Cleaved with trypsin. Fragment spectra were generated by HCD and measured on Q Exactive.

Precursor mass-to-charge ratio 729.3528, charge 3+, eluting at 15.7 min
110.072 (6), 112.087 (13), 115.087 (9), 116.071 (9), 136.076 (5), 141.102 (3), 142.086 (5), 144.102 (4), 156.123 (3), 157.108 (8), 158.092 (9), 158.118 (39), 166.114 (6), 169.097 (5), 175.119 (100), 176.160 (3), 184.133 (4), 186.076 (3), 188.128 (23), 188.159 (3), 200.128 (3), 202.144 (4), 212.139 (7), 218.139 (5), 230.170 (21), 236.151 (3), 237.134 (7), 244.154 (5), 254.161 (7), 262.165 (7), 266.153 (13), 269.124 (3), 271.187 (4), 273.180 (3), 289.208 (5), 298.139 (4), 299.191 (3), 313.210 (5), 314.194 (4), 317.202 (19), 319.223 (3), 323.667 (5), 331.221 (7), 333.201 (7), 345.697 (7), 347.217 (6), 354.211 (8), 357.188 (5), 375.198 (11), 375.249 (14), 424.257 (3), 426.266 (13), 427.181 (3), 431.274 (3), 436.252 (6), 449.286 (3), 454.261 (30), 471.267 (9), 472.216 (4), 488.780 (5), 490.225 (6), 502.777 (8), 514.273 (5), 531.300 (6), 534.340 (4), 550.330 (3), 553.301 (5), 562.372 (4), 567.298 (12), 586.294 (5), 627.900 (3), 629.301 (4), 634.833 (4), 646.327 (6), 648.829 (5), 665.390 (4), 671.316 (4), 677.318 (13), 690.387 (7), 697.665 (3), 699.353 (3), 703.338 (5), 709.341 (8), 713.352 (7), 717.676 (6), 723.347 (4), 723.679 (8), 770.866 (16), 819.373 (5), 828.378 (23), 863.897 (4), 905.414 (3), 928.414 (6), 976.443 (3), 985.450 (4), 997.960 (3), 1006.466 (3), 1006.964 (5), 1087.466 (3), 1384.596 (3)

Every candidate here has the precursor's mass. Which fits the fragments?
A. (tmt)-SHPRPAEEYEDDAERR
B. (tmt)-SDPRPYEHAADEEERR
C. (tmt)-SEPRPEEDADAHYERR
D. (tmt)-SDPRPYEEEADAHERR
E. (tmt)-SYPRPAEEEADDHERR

Choose A, (tmt)-SHPRPAEEYEDDAERR. Matched ions (b and y): 19 for A, 7 for B, 7 for C, 7 for D and 7 for E.

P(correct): 0.99
Marked peaks: 175.119: y1 +R, 331.221: y2 +R, 166.114: y2 2+, 531.300: y4 +AE, 266.153: y4 2+, 646.327: y5 +D, 323.667: y5 2+, 317.202: b1 +(tmt)-S, 454.261: b2 +H, 354.211: b4 2+ +PR, 502.777: b7 2+ +PAE, 567.298: b8 2+ +E, 648.829: b9 2+ +Y, 713.352: b10 2+ +E, 770.866: b11 2+ +D, 828.378: b12 2+ +D, 863.897: b13 2+ +A, 928.414: b14 2+ +E, 1006.466: b15 2+ +R, 157.108: y1-H2O, 158.092: y1-NH3, 313.210: y2-H2O, 314.194: y2-NH3, 514.273: y4-NH3, 629.301: y5-NH3, 436.252: b2-H2O, 690.387: b4-NH3, 345.697: b4-NH3 2+, 819.373: b12-H2O 2+, 997.960: b15-NH3 2+, 289.208: a1, 426.266: a2, 723.347: precursor-H2O 3+, 723.679: precursor-NH3 3+, 141.102: int(PA-CO), 169.097: int(PA), 254.161: int(PR), 298.139: int(PAE), 357.188: int(AER), 427.181: int(PAEE), 472.216: int(DAER), 110.072: imm(H), 112.087: imm(R-NH3), 136.076: imm(Y), 230.170: whole tag, 1006.964: b15 2+ iso1